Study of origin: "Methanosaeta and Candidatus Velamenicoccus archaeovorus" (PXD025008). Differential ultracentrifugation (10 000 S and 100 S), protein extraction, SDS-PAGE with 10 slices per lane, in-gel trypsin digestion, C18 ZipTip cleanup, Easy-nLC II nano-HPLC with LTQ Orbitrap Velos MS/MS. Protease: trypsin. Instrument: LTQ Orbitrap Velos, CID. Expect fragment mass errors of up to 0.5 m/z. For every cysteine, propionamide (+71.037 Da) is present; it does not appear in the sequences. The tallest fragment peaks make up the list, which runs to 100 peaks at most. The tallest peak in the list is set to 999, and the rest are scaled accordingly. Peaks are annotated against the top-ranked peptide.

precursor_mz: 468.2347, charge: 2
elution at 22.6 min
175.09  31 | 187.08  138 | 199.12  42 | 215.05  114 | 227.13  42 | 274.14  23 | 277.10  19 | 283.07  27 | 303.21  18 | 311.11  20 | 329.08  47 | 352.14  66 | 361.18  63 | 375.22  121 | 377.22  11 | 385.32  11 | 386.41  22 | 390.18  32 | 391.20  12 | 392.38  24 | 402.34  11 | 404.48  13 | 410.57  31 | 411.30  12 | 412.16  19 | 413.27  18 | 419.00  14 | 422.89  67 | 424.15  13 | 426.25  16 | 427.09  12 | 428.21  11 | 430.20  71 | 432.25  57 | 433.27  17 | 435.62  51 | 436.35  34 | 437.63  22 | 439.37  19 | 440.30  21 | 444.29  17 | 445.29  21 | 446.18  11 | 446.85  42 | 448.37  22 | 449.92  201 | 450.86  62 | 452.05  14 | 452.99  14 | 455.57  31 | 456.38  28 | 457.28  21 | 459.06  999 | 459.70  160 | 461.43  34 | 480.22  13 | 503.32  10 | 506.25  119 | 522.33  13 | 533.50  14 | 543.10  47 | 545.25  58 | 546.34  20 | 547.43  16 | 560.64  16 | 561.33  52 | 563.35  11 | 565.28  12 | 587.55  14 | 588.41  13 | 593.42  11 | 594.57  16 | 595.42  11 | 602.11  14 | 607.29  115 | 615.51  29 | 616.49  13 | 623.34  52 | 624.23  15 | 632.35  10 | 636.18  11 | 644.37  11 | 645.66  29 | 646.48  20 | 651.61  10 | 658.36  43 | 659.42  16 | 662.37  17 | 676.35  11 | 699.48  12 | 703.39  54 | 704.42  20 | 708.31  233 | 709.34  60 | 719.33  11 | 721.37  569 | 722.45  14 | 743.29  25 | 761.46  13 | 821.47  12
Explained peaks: 175.09 -> y1 +R, 274.14 -> y2 +V, 375.22 -> y3 +T, 506.25 -> y4 +M, 607.29 -> y5 +T, 721.37 -> y6 +N, 361.18 -> y6²⁺, 215.05 -> b2 +DV, 329.08 -> b3 +N, 430.20 -> b4 +T, 561.33 -> b5 +M, 703.39 -> y6-H2O, 743.29 -> b7-H2O, 187.08 -> a2, 459.06 -> prec-H2O²⁺, 704.42 -> y6-H2O 13C, 722.45 -> y6 13C
Proposed peptide: DVNTMTVR - high
PTMs: none
Monoisotopic mass: 934.4542 Da
Precursor mass error: +0.7 ppm
Backbone bonds with an ion: 6 of 7